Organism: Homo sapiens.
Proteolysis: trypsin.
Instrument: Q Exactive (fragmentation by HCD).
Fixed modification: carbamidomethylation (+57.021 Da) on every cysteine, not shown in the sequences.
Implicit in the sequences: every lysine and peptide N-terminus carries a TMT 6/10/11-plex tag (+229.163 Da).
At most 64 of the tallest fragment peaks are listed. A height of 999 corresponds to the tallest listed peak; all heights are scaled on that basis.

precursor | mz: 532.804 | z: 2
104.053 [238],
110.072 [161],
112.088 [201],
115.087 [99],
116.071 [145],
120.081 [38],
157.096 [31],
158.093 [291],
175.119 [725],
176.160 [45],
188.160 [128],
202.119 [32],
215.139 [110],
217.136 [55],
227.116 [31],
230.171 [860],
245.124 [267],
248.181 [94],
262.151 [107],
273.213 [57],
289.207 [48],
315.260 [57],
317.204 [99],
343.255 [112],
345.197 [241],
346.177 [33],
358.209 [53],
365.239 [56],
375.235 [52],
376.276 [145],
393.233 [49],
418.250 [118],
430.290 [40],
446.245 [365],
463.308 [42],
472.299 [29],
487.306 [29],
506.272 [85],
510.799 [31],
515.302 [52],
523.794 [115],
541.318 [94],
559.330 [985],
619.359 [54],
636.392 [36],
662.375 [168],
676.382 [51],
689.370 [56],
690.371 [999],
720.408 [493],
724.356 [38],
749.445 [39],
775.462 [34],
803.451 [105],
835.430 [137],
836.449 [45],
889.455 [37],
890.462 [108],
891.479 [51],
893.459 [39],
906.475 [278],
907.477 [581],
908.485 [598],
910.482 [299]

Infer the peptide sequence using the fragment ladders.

The neutral mass of the precursor (m/z 532.804, 2+) is 1063.593 Da.

Take water plus a proton (19.018) as the start and read the y series from the C-terminus:
y1 175.119: +156.101 = R
y2 262.151: +87.032 = S
y3 375.235: +113.084 = L/I
y4 506.272: +131.037 = M
y5 619.359: +113.087 = L/I
y6 720.408: +101.049 = T
Last y ion to whole peptide (MH+): 344.19 = D with the terminal +229.16

b ions read from the N-terminal end; the starting point is a proton (1.007):
b1 345.197: +344.190 = D with the terminal +229.16
b2 446.245: +101.048 = T
b3 559.330: +113.085 = L/I
b4 690.371: +131.041 = M
b5 803.451: +113.080 = L/I
Gap from the last b ion to MH+ - H2O: 243.14 = perhaps R + S (order unknown)

Sequence matched: DTLMISR (theoretical mass 1063.590 Da). The ladders do not distinguish L from I.

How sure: high
Labelled peaks: imm M 104.05 | imm R-NH3 112.09 | y1-NH3 158.09 | y1 175.12 | TL internal 215.14 | intact tag 230.17 | y2-NH3 245.12 | y2 262.15 | a1 317.20 | b1 345.20 | TLM internal 346.18 | y3-NH3 358.21 | y3 375.24 | a2 418.25 | b2 446.25 | y4 506.27 | parent-H2O²⁺ 523.79 | b3-H2O 541.32 | b3 559.33 | y5 619.36 | a4 662.38 | b4 690.37 | y6 720.41 | a5 775.46 | b5 803.45